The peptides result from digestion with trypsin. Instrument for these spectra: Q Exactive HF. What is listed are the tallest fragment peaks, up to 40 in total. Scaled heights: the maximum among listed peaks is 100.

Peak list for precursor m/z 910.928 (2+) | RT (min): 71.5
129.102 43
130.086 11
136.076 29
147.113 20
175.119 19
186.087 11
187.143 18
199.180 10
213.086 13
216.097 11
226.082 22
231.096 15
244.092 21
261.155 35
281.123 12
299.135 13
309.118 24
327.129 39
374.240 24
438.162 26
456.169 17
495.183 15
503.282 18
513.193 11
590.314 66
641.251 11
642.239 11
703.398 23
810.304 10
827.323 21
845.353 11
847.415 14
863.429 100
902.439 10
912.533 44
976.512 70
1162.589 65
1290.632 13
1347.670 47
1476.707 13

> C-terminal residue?
That is lysine (K).

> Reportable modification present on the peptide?
Yes. Mods: carbamidomethylation on C9.

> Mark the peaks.
147.113 y1; 261.155 y2; 374.240 y3; 503.282 y4; 590.314 y5; 703.398 y6; 863.429 y7; 976.512 y8; 1162.589 y9; 1347.670 y11; 1476.707 y12; 244.092 b2; 129.102 y1-18; 130.086 y1-17; 226.082 b2-18; 327.129 b3-18; 456.169 b4-18; 513.193 b5-18; 641.251 b6-18; 642.239 b6-17; 827.323 b7-18; 216.097 a2; 186.087 internal GQ; 213.086 internal TE-18; 231.096 internal TE

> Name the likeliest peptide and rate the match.
ENTEGQWIC[+57.0215]ISELNK
Match confidence: very high
Close rivals: -

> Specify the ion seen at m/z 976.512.
At m/z 976.512: y8, corresponding to the last 8 residues (ICISELNK), charge 1+.